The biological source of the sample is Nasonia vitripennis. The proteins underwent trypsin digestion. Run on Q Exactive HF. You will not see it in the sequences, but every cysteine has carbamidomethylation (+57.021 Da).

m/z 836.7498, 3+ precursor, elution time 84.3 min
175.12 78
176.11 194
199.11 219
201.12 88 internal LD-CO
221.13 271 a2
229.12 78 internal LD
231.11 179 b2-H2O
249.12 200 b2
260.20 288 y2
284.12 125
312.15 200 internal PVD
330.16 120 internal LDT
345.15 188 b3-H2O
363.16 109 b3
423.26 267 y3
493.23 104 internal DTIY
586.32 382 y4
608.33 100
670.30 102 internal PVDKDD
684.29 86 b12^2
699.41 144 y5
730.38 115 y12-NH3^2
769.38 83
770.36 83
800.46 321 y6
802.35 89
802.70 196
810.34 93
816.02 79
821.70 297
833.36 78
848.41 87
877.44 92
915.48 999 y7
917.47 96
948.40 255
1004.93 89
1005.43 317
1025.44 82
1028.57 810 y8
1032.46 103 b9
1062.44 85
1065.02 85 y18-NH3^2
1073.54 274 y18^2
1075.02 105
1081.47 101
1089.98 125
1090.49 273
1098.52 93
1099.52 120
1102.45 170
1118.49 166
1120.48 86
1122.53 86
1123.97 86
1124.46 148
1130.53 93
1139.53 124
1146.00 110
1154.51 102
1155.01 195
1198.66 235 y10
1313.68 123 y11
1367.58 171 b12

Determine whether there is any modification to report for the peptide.
No modification to report.

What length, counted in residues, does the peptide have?
It contains 21 residues.

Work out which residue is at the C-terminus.
Lysine, i.e. K.

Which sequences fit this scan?
FTNPVDKDDYDGLLDTIYYLK - 90%

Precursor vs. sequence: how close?
The deviation from the calculated m/z of 836.7442 is +6.7 ppm.

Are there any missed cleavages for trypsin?
Yes, 1; the enzyme did not cut after K7.

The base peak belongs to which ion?
Assignment for m/z 915.48: y7, i.e. the last 7 residues (DTIYYLK), charge 1+.